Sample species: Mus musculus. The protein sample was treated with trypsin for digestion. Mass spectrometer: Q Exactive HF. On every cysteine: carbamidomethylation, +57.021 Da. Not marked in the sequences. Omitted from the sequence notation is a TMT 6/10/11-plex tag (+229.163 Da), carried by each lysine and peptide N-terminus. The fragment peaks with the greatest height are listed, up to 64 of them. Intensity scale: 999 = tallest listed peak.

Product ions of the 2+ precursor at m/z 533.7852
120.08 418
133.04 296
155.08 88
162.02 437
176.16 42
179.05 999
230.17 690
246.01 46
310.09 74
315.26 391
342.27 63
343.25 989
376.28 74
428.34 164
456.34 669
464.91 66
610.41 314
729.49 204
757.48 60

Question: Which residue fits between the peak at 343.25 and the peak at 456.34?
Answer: Difference 113.09, in line with leucine or isoleucine (L/I) (residue mass 113.08).

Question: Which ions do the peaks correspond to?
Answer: y1 (179.05), y2 (310.09), b1 (343.25), b2 (456.34), b4 (610.41), b5 (757.48), a1 (315.26), a2 (428.34), a5 (729.49), internal PG (155.08), Imm-F (120.08), Imm-C(cam) (133.04), tag ion (230.17)

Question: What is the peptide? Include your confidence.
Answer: IIPGFMC
Confidence: confident

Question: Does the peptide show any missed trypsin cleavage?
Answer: Zero.